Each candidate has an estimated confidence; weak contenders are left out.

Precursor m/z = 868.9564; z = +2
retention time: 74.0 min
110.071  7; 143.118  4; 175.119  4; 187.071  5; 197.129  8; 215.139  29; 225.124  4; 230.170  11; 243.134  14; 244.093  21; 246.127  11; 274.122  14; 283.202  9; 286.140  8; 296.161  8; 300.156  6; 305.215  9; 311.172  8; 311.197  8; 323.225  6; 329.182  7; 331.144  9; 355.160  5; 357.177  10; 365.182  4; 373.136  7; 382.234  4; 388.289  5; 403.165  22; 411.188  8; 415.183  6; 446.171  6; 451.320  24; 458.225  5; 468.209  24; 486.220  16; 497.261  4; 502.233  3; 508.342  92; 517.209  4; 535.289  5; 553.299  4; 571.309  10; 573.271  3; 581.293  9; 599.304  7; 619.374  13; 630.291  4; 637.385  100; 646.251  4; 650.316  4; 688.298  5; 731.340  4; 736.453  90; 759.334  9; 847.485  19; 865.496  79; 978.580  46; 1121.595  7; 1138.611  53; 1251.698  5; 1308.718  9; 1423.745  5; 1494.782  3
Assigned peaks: 451.320 [y1 +K(tmtpro)] | 508.342 [y2 +G] | 637.385 [y3 +E] | 736.453 [y4 +V] | 865.496 [y5 +E] | 978.580 [y6 +L] | 1138.611 [y7 +C(cam)] | 1251.698 [y8 +L] | 1308.718 [y9 +G] | 1423.745 [y10 +D] | 1494.782 [y11 +A] | 243.134 [b2 +EI] | 486.220 [b5 +ADG] | 599.304 [b6 +L] | 759.334 [b7 +C(cam)] | 619.374 [y3-18] | 847.485 [y5-18] | 1121.595 [y7-17] | 225.124 [b2-18] | 296.161 [b3-18] | 411.188 [b4-18] | 468.209 [b5-18] | 581.293 [b6-18] | 215.139 [a2] | 458.225 [a5] | 571.309 [a6] | 731.340 [a7] | 187.071 [internal AD] | 244.093 [internal ADG] | 246.127 [internal LC(cam)-28] | 274.122 [internal LC(cam)] | 286.140 [internal DGL] | 300.156 [internal IAD] | 331.144 [internal GLC(cam)] | 357.177 [internal IADG] | 403.165 [internal C(cam)LE] | 415.183 [internal EVEG] | 446.171 [internal DGLC(cam)] | 502.233 [internal C(cam)LEV] | 305.215 [intact tag]
Peptide call: EIADGLC(cam)LEVEGK(tmtpro) - 0.99
PTMs: carbamidomethylation on C7 and a TMTpro tag on K13; Elemental formula: C68[13C]7H126N16[15N]2O26S; Monoisotopic mass: 1735.8987 Da; Precursor mass error: -0.3 ppm; Matched intensity: 86%; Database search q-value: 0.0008; Precursor neutral mass: 1735.898 Da; Residues the ladder does not order: E1-I2

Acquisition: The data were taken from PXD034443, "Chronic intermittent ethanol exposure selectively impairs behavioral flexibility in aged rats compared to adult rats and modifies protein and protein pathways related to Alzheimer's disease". Source organism: Rattus norvegicus. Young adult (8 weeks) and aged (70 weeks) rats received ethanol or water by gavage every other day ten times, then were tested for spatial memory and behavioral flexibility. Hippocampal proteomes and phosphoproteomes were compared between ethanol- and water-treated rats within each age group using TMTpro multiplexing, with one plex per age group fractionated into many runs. The sample: material: hippocampus; time: young adult (8 weeks old at start); tmt mix: ethanol gavage and water gavage rats; fraction: 10. Protease for the digest: trypsin. Instrument used: Q Exactive HF.